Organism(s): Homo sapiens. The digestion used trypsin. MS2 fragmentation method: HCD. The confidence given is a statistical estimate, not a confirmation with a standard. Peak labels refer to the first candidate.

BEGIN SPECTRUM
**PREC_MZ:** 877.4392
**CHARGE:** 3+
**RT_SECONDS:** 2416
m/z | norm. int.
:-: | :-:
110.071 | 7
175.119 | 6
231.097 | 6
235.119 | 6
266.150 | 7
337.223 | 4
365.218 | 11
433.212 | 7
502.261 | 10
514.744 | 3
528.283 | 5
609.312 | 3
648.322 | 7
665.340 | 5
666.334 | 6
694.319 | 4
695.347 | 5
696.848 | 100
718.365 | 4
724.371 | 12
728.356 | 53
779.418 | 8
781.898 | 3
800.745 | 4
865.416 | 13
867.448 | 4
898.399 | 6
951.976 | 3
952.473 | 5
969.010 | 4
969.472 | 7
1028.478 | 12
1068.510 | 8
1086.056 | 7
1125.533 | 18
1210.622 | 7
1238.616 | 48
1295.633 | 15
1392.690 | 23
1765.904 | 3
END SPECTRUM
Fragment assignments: 175.119 -> y1 +R; 502.261 -> y4 +PTE; 728.356 -> y6 +PE; 865.416 -> y7 +H; 433.212 -> y7++; 1028.478 -> y8 +Y; 514.744 -> y8++; 1295.633 -> y11 +PAV; 648.322 -> y11++; 1392.690 -> y12 +P; 696.848 -> y12++; 781.898 -> y14++ +GI; 1086.056 -> y20++; 800.745 -> y22+++ +TQ; 231.097 -> b2 +TE; 694.319 -> b6; 898.399 -> b8 +GF; 1068.510 -> b10 +AV; 1125.533 -> b11 +G; 1238.616 -> b12 +I; 1765.904 -> b17; 951.976 -> b18++ +H; 1210.622 -> a12; 235.119 -> int. PH; 266.150 -> int. PPA; 365.218 -> int. GIPP; 528.283 -> int. PPAVY; 609.312 -> int. PHGFAV; 665.340 -> int. PPAVYH; 110.071 -> Imm-H; 952.473 -> b18++ M+1
Candidate peptides:
- TETQPHGFAVGIPPAVYHPEPTER (prob. 99%)
Elemental formula: C119H176N32O36; Error: +1.2 ppm; Backbone bonds with an ion: 13 of 23